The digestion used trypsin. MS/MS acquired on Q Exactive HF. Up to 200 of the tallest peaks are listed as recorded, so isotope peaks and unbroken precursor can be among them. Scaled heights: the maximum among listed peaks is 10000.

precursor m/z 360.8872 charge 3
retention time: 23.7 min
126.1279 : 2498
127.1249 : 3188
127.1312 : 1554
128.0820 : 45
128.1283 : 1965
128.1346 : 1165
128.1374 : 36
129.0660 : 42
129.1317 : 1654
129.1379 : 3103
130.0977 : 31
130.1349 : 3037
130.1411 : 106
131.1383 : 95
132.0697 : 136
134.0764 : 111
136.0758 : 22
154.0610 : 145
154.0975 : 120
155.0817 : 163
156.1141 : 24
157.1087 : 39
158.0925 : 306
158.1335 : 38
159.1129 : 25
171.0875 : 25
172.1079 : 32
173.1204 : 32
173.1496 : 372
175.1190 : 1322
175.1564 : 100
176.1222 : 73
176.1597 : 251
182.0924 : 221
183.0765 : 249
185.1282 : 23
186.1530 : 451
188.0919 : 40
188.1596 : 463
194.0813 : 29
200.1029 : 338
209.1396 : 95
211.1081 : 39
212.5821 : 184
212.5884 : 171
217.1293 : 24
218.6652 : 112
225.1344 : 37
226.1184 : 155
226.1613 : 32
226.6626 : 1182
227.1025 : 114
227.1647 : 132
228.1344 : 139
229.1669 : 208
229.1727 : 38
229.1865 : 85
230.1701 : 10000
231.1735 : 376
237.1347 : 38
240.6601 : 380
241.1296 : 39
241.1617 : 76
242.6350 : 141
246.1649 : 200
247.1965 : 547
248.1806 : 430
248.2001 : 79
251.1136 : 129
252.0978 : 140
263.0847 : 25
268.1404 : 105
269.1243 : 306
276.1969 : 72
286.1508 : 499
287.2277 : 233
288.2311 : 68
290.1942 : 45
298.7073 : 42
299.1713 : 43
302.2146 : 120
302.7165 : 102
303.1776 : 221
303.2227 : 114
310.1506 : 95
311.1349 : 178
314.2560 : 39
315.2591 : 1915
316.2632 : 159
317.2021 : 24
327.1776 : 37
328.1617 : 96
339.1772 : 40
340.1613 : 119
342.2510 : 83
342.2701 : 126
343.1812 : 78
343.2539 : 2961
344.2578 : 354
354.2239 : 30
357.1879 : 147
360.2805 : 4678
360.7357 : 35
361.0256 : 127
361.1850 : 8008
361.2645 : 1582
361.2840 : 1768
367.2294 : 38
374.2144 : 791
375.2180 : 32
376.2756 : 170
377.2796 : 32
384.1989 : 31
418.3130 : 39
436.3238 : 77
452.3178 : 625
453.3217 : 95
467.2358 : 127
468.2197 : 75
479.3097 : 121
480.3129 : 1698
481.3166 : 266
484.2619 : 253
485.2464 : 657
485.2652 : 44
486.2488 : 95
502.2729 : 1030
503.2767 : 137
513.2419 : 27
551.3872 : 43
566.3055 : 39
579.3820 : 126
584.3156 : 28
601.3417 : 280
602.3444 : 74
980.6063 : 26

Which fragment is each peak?
reporter	126.1279
reporter	127.1249
reporter	127.1312
reporter	128.1283
reporter	128.1346
reporter	128.1374
reporter	129.1317
reporter	129.1379
reporter	130.1349
reporter	130.1411
reporter	131.1383
y1-H2O	157.1087
y1-NH3	158.0925
internal-QA-CO	172.1079
y1	175.1190
y1+i	176.1222
internal-QA	200.1029
internal-HV-CO	209.1396
internal-VQ	228.1344
tag ion	230.1701
tag ion+i	231.1735
internal-HV	237.1347
b2²⁺	240.6601
b2²⁺+i	241.1617
y2-NH3	286.1508
b3²⁺	290.1942
internal-VQA	299.1713
y2	303.1776
a1	315.2591
a1+i	316.2632
internal-QAQ	328.1617
b1	343.2539
b1+i	344.2578
b4²⁺	354.2239
y3-NH3	357.1879
y3	374.2144
y3+i	375.2180
a2	452.3178
a2+i	453.3217
b2	480.3129
b2+i	481.3166
y4-H2O	484.2619
y4-NH3	485.2464
y4-H2O+i	485.2652
y4-NH3+i	486.2488
y4	502.2729
y4+i	503.2767
a3	551.3872
b3	579.3820
y5-NH3	584.3156
y5	601.3417
y5+i	602.3444

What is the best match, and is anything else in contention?
[TMT6plex]-IHVQAQR - 0.99

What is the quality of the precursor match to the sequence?
m/z calculated: 360.8874. Resulting error: -0.5 ppm.

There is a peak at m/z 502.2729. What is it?
The ion at m/z 502.2729 is y4, corresponding to the last 4 residues (QAQR), charge 1+.